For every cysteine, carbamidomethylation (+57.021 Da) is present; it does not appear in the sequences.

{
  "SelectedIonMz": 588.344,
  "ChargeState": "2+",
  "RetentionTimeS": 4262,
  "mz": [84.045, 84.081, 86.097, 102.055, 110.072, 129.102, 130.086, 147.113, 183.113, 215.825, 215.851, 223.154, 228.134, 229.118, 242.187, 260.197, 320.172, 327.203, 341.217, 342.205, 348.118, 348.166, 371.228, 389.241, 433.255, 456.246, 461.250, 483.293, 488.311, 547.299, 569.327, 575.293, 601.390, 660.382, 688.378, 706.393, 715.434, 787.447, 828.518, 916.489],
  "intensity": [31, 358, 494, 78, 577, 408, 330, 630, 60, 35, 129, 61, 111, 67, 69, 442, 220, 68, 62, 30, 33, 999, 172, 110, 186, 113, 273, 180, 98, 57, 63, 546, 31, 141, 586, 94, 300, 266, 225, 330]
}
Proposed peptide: [Gln->pyro-Glu]-QVHINIVEIK
Estimated confidence: 0.99
Modifications: cyclisation to pyroglutamate on the N-terminus | Theoretical neutral mass: 1174.6710 Da | Explained intensity: 95% | Backbone bonds with an ion: 8 of 9 | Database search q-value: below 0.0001 | Source protein: Small ribosomal subunit protein uS3 (rpsC, P59186) | Location: 97-106 | Residues whose order the peaks leave open: Q1-V2
Explained peaks:
m/z 147.113: y1
m/z 260.197: y2
m/z 389.241: y3
m/z 488.311: y4
m/z 601.390: y5
m/z 715.434: y6
m/z 828.518: y7
m/z 483.293: y8^2+
m/z 348.166: b3
m/z 461.250: b4
m/z 575.293: b5
m/z 688.378: b6
m/z 787.447: b7
m/z 916.489: b8
m/z 129.102: y1-H2O
m/z 130.086: y1-NH3
m/z 242.187: y2-H2O
m/z 371.228: y3-H2O
m/z 84.045: a1
m/z 183.113: a2
m/z 320.172: a3
m/z 433.255: a4
m/z 547.299: a5
m/z 660.382: a6
m/z 228.134: int IN
m/z 229.118: int VE
m/z 327.203: int NIV
m/z 341.217: int INI
m/z 342.205: int IVE
m/z 456.246: int NIVE
m/z 84.081: imm K-NH3
m/z 86.097: imm L/I
m/z 102.055: imm E
m/z 110.072: imm H

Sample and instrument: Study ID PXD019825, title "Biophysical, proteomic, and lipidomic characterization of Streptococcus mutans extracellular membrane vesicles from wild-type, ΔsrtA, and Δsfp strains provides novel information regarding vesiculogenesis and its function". Organism of origin: Streptococcus mutans serotype C. The sample: material: cytoplasmic membrane; medium: Terleckyj defined medium; genotype: sfp deletion. Proteins were digested with trypsin. Spectra from Q Exactive HF.